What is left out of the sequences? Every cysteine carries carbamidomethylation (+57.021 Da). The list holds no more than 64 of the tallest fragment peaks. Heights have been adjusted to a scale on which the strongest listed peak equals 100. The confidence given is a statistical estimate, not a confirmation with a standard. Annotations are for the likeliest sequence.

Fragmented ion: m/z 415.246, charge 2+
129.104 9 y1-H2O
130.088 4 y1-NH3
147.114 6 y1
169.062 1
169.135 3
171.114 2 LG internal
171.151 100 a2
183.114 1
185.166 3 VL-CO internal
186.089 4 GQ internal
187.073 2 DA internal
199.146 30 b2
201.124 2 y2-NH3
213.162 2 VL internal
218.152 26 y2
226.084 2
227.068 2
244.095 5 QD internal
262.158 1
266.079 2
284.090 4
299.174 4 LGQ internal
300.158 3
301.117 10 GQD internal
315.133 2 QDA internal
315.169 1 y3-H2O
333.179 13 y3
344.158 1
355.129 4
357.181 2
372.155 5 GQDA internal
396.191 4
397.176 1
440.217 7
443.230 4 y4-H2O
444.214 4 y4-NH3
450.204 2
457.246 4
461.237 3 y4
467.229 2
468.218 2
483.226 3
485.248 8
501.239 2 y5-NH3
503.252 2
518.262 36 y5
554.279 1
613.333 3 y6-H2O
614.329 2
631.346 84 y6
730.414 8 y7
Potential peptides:
  VVLGQDAK [0.99]
Chemical formula: C36H64N10O12; Calculated mass: 828.4705 Da; Intensity explained: 86%; Backbone bonds with an ion: 7 of 7; Protein match: Nectin-4 (NECTIN4, Q96NY8); Protein's organism: Homo sapiens; Neutral mass: 828.477 Da; Residues whose order the peaks leave open: none

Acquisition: The sample originates from Homo sapiens. The spectra were recorded with HCD fragmentation.